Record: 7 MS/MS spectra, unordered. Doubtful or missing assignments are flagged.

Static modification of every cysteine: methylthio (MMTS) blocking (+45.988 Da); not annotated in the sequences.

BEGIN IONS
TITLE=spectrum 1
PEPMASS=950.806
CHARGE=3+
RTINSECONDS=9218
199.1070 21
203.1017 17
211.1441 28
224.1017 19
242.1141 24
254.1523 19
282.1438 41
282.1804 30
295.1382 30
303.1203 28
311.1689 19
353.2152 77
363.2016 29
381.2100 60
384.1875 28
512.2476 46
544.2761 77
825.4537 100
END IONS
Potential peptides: none found

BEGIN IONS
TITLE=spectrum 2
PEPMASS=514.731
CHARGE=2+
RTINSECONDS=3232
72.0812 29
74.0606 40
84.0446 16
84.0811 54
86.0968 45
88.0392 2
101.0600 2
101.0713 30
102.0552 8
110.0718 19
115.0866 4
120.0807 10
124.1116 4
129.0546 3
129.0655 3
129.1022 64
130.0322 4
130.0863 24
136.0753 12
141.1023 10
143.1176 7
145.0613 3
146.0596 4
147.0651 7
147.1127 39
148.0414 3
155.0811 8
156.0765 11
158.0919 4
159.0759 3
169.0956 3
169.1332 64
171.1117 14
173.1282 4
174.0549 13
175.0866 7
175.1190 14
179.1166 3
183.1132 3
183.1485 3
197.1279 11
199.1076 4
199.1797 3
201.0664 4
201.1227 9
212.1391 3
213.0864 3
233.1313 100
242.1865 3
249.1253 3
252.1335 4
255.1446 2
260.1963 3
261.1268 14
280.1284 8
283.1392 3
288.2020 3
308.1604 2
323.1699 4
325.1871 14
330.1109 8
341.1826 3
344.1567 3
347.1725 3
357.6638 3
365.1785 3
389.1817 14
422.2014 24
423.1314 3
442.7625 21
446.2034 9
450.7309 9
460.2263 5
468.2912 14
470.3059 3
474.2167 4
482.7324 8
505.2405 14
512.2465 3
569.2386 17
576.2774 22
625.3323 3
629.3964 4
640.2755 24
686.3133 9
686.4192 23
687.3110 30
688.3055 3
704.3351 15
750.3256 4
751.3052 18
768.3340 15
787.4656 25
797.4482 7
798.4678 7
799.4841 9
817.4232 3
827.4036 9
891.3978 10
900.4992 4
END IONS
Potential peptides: no reliable match

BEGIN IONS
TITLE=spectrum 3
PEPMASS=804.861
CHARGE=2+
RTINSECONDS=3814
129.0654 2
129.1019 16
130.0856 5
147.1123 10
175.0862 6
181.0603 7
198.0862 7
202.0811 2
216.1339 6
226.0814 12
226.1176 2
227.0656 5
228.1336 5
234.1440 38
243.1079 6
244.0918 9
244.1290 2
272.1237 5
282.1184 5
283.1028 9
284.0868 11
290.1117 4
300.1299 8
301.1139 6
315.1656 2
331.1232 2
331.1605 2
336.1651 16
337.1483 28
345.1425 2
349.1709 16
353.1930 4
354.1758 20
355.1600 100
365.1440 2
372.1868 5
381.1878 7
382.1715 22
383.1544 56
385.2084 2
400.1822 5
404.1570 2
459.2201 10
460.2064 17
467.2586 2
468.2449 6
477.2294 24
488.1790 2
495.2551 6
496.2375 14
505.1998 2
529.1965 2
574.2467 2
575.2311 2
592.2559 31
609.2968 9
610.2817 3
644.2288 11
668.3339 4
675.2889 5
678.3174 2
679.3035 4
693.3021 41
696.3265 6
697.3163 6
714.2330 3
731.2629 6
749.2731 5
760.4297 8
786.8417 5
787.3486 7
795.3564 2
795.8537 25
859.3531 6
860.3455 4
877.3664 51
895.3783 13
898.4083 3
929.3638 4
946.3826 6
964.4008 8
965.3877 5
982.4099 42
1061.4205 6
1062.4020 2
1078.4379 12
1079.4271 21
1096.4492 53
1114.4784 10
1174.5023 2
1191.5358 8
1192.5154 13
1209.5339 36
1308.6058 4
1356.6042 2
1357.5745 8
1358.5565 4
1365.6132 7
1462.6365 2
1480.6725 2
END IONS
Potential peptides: no confident match

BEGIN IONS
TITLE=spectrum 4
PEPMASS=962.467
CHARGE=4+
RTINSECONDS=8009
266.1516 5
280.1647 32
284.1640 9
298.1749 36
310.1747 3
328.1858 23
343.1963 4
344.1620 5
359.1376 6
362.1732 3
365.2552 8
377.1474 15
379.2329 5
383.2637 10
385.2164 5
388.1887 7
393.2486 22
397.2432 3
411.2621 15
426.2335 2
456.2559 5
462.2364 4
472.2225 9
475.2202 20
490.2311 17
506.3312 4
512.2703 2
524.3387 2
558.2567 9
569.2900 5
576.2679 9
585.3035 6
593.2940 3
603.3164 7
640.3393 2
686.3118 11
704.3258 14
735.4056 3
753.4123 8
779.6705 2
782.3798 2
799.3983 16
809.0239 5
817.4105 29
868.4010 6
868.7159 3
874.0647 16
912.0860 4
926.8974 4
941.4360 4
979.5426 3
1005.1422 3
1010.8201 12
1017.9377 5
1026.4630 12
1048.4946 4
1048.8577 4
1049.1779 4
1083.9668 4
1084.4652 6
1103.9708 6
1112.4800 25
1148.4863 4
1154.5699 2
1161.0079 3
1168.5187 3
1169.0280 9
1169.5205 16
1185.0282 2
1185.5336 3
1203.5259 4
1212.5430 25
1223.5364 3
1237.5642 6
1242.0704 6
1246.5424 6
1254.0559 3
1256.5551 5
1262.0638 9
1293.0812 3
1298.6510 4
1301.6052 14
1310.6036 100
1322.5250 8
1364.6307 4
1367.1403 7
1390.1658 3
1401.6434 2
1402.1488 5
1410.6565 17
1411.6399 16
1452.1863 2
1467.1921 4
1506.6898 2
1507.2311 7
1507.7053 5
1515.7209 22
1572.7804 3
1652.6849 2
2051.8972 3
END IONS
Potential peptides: unknown

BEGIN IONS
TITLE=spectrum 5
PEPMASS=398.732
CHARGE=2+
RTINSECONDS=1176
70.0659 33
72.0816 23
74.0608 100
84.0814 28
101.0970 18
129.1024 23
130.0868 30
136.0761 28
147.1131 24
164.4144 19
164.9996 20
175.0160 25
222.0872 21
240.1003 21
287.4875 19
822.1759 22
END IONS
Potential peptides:
#1 KLSFSSK - speculative, 35%
#2 something else - fair, 65%
Matched peaks:
147.1131 → y1 +K
129.1024 → y1-H2O
130.0868 → y1-NH3
84.0814 → Imm-K-NH3

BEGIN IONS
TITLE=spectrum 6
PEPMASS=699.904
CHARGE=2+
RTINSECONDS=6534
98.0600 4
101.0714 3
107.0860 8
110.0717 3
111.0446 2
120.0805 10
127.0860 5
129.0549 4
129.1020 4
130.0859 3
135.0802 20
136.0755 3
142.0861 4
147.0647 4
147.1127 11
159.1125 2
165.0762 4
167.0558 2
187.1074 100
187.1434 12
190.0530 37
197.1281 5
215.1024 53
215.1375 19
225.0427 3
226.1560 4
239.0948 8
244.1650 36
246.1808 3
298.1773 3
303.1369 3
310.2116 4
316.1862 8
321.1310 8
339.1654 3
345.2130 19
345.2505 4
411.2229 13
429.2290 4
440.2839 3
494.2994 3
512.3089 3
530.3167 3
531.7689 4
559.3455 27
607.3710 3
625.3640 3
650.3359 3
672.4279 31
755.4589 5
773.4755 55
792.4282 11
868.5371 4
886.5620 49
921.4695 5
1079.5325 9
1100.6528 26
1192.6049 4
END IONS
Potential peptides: no confident match

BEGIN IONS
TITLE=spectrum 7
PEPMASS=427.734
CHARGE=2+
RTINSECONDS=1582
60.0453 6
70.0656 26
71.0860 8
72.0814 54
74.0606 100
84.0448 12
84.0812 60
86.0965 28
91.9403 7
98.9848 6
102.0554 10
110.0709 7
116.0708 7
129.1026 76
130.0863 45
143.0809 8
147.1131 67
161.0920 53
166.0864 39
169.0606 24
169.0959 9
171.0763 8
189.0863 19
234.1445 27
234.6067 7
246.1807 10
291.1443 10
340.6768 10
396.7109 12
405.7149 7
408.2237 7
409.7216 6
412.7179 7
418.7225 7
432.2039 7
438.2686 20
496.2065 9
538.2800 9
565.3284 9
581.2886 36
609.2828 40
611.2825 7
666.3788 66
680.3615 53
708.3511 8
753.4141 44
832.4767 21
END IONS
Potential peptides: no peptide assigned

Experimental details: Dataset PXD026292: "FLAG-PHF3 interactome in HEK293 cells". The sample originates from Homo sapiens. The study identifies PHF3 as a reader of the phosphorylated RNA polymerase II C-terminal domain and a regulator of transcription and mRNA stability. This dataset maps the PHF3 interactome: FLAG-tagged PHF3 was transiently expressed in HEK293T cells and immunoprecipitated with anti-FLAG beads, with empty-vector immunoprecipitations as controls, across several independent experiments. The sample: strain: HEK293T; material: cells (anti-FLAG immunoprecipitate); treatment: empty vector control; time: 48 h after transfection; extract: glycine eluate, trypsin digest. Proteins were digested with trypsin. The fragmentation method was HCD, and the measurements were made on Q Exactive.